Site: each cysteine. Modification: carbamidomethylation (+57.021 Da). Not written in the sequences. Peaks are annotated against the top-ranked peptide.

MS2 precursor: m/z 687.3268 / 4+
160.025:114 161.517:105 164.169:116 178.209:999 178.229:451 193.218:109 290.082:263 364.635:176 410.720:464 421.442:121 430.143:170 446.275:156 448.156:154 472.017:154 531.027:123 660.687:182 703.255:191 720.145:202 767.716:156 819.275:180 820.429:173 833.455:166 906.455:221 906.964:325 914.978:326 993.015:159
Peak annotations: y6(2+) 410.720 | y14(2+) 914.978 | y14-NH3(2+) M+1 906.964 | b2 290.082 | y14-NH3(2+) 906.455 | b8 819.275 | y6 820.429 | b4-H2O 430.143 | y16(2+) 993.015 | y3 446.275 | b4 448.156
Candidate: CESAPGCGVWQRPVIDNPNYK[GG]GK (confidence 80%) / CESAPGCGVWQRPVIDNPNYKGK[GG] (confidence 5%)
The site of the modification is ambiguous.
Neutral mass: 2745.278 Da

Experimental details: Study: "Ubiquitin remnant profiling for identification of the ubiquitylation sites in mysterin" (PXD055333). The analysed material came from Homo sapiens. Experimental condition: strain: HEK293T; material: cells; genotype: mysterin RING finger and ATPase mutant (H4014N/K2426A/K2775A) overexpression; extract: K-ε-GG ubiquitin remnant peptide enrichment. The proteins had been digested by trypsin. The mass spectrometer used was Orbitrap Fusion Lumos, with HCD as the fragmentation method.